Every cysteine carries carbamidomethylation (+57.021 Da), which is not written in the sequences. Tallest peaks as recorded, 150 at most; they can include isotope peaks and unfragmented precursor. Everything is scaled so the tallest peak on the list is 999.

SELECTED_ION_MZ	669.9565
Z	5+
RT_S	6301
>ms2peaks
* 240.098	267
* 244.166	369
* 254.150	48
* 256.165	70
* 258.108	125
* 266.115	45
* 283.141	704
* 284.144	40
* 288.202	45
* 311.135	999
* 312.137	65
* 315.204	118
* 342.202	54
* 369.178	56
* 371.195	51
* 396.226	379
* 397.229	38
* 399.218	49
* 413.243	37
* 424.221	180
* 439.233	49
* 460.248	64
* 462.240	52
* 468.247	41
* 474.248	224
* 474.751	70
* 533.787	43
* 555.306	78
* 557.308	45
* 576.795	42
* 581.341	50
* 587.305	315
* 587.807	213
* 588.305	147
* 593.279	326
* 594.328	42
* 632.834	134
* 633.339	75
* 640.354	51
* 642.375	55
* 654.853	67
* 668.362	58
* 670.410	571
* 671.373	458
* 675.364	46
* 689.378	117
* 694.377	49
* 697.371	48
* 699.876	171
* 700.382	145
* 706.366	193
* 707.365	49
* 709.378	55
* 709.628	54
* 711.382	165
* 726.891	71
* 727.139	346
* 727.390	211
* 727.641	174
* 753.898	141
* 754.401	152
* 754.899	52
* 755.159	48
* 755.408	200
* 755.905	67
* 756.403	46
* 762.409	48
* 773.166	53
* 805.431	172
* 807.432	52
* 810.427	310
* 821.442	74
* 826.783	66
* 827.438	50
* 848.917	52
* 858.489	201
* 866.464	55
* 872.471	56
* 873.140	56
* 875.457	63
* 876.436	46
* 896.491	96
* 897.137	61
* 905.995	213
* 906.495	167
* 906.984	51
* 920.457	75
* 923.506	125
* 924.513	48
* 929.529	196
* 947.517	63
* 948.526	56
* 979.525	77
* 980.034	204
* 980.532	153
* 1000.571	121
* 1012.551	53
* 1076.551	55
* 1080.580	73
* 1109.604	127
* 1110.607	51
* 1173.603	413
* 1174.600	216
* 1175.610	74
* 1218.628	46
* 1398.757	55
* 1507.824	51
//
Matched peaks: y2 +PK (244.166), y3 +A (315.204), y4 +M[Oxidation] (462.240), y5 +M (593.279), y6 +I (706.366), y7 +V (805.431), y8 +D (920.457), y10 +GV (1076.551), y11 +P (1173.603), y11^2 (587.305), y13 +PK (1398.757), y13^2 (699.876), y17^2 (905.995), y18^2 +F (979.525), y23^3 (826.783), y24^3 +H (872.471), b3 +EGA (258.108), b12^2 (576.795), y10-CH4SO (1012.551), y11-CH4SO (1109.604), y11-CH4SO^2 (555.306), b3-H2O (240.098), b4-H2O (311.135), b5-H2O (424.221), PGV internal (254.150), AAI internal (256.165), PGVD internal (369.178), GVDV internal (371.195), GLIE internal (413.243), PGVDV internal (468.247), PKPGVD internal (594.328), b4-H2O iso1 (312.137), y11^2 iso1 (587.807), y11^2 iso2 (588.305), y13^2 iso1 (700.382), y6 iso1 (707.365), y17^2 iso1 (906.495), y11-CH4SO iso1 (1110.607), y11 iso1 (1174.600), y11 iso2 (1175.610)
Ranking:
  EGAAIAFAHGLNVHFGLIEPKPGVDVIMM[Oxidation]APK - good
  EGAAIAFAHGLNVHFGLIEPKPGVDVIM[Oxidation]MAPK - speculative
Localization is not certain.
PTMs: oxidation on M29
Calculated monoisotopic mass: 3344.7414 Da
Bonds covered: 16 of 31
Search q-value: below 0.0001
Source protein: Ketol-acid reductoisomerase (NADP(+)) (ilvC, A1B2W3)
Position in protein: 100-131
Observed mass: 3344.746 Da

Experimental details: Sample origin: Paracoccus denitrificans PD1222. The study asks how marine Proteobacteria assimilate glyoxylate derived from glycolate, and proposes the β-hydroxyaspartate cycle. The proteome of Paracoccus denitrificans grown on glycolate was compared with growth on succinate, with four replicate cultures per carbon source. Experimental condition: strain: PD1222; material: cells; time: mid-exponential phase; extract: SDS lysate, tryptic peptides (SP3). Digestion was done with trypsin. Acquired on Q Exactive.